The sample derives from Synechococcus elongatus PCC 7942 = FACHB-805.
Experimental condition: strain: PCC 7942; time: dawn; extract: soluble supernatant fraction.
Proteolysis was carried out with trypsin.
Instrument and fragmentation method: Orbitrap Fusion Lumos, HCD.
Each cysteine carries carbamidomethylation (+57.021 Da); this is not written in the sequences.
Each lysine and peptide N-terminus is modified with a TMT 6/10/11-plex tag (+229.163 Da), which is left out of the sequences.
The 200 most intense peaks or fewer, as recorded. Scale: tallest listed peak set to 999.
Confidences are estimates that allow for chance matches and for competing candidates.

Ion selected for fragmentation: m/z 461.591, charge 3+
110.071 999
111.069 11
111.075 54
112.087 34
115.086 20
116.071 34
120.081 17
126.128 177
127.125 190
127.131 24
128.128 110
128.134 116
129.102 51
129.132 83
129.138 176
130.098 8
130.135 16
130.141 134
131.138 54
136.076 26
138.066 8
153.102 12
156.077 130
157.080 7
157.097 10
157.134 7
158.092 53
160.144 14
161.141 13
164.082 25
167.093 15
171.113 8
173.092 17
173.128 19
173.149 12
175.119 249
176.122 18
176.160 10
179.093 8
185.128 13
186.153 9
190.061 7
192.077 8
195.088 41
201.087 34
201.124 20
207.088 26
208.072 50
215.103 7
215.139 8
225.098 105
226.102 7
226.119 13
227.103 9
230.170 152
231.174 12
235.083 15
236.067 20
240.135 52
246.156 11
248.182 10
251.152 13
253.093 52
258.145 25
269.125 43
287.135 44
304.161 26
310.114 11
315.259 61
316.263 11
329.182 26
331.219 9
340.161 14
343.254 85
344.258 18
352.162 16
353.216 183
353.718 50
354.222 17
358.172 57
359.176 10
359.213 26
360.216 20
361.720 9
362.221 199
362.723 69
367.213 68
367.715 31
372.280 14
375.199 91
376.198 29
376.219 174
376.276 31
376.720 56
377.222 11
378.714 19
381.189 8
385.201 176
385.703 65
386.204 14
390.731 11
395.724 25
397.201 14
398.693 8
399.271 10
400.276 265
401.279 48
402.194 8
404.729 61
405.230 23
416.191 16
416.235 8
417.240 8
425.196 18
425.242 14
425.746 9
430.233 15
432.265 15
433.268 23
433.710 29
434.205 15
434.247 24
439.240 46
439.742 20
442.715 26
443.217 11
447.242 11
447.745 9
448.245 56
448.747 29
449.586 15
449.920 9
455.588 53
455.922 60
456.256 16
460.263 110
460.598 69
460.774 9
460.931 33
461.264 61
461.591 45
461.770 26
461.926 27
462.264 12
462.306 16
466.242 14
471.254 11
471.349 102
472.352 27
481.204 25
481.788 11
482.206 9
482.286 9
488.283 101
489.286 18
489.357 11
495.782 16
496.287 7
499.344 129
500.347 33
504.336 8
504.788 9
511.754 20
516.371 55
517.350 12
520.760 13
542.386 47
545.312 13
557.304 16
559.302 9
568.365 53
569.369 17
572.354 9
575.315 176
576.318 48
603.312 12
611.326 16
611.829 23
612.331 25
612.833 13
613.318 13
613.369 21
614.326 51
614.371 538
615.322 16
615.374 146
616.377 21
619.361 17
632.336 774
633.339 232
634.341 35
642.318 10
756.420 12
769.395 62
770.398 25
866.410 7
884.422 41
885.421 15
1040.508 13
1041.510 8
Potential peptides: {"IGVN(+0.98)HGSLAER": "99%"}
Molecular formula: C56[13C]4H100N17[15N]O19
Explained intensity: 77%
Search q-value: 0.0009
Protein match: 4-hydroxy-3-methylbut-2-en-1-yl diphosphate synthase (ferredoxin) (ispG, Q31QC4)
Location: 172-182
Species: Synechococcus elongatus
Observed mass: 1381.751 Da
Residues whose order the peaks leave open: none
Fragment annotation:
110.071,Imm-H
632.336,y6+
614.371,b4+
400.276,b2+
175.119,y1+
633.339,y6+ 13C
127.125,reporter
126.128,reporter
575.315,y5+
385.201,y7++
129.138,reporter
376.219,b5++
230.170,intact tag
615.374,b4+ 13C
130.141,reporter
499.344,b3+
128.134,reporter
128.128,reporter
225.098,internal N(+0.98)H-CO
471.349,a3+
488.283,y4+
375.199,y3+
343.254,b1+
129.132,reporter
367.213,b5-H2O++
385.703,y7++ 13C
769.395,y7+
404.729,b6++
315.259,a1+
455.922,parent-H2O+++ 13C
358.172,y3-NH3+
448.245,b7++
376.720,b5++ 13C
131.138,reporter
111.075,Imm-H 13C
455.588,parent-H2O+++
158.092,y1-NH3+
253.093,internal N(+0.98)H
240.135,internal GSL-H2O
129.102,internal GV-CO
614.326,y6-H2O+
576.318,y5+ 13C
401.279,b2+ 13C
439.240,b7-H2O++
461.591,parent+++
287.135,y2-NH3+
195.088,internal HG
884.422,y8+
634.341,y6+ 13C2
201.087,internal AE
112.087,Imm-R-NH3
500.347,b3+ 13C
367.715,b5-H2O++ 13C
433.710,y8-H2O++
448.747,b7++ 13C
376.198,y3+ 13C
472.352,a3+ 13C
461.926,parent+++ 13C
329.182,internal GSLA
442.715,y8++
304.161,y2+
395.724,b6-H2O++
258.145,internal GSL
770.398,y7+ 13C
127.131,reporter
405.230,b6++ 13C
616.377,b4+ 13C2
439.742,b7-H2O++ 13C
201.124,internal SL
511.754,y10-H2O++
173.128,internal SL-CO
176.122,y1+ 13C
489.286,y4+ 13C
344.258,b1+ 13C
173.092,internal AE-CO
130.135,reporter
456.256,parent-H2O+++ 13C2
557.304,y5-H2O+
615.322,y6-H2O+ 13C
352.162,internal VN(+0.98)H
495.782,b8-H2O++
434.205,y8-NH3++
885.421,y8+ 13C
167.093,internal HG-CO
372.280,a2+
386.204,y7++ 13C2
1040.508,y10+
185.128,internal LA
520.760,y10++
231.174,intact tag 13C
462.264,parent+++ 13C2
443.217,y8++ 13C
471.254,y4-NH3+
310.114,internal N(+0.98)HG
316.263,a1+ 13C
377.222,b5++ 13C2
157.097,internal GV
359.176,y3-NH3+ 13C
504.788,b8++
1041.510,y10+ 13C
215.103,internal VN(+0.98)
157.134,internal LA-CO
496.287,b8-H2O++ 13C
866.410,y8-H2O+
226.102,internal N(+0.98)H-CO 13C